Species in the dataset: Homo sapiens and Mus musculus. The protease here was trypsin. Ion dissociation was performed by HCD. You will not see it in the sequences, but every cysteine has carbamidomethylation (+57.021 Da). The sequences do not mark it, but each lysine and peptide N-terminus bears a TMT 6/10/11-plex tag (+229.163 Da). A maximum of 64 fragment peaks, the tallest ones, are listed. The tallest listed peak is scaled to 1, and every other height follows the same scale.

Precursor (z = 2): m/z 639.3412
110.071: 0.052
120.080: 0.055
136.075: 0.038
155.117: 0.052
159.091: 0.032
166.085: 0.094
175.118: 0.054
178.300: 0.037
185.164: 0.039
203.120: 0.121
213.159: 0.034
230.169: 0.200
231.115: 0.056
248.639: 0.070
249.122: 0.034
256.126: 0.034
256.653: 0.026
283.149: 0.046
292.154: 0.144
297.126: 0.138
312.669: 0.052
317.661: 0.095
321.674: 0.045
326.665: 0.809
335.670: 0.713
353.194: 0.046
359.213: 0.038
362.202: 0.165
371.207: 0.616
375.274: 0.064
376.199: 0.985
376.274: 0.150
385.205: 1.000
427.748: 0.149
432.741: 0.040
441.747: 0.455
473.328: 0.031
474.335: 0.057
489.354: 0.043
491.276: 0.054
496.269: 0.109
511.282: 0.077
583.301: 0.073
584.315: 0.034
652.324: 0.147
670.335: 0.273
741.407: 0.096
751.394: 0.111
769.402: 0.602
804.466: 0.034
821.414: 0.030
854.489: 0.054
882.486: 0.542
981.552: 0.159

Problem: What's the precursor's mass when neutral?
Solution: 1276.668 Da; that is (m/z − 1.00728) times 2.

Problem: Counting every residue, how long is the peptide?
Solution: The peptide is 9 residues long.

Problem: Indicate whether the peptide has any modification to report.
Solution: No, none.

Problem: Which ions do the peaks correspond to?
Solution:
166.085  y1 +F
297.126  y2 +M
359.213  b1 +E
496.269  b2 +H
583.301  b3 +S
670.335  b4 +S
335.670  b4(2+)
769.402  b5 +V
385.205  b5(2+)
882.486  b6 +L
441.747  b6(2+)
981.552  b7 +V
491.276  b7(2+)
652.324  b4-18
326.665  b4-18(2+)
751.394  b5-18
376.199  b5-18(2+)
432.741  b6-18(2+)
741.407  a5
854.489  a6
185.164  internal VL-28
203.120  internal VM-28
213.159  internal VL
231.115  internal VM
110.071  Imm-H
120.080  Imm-F
230.169  whole tag

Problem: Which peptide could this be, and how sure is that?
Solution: EHSSVLVMF, 99%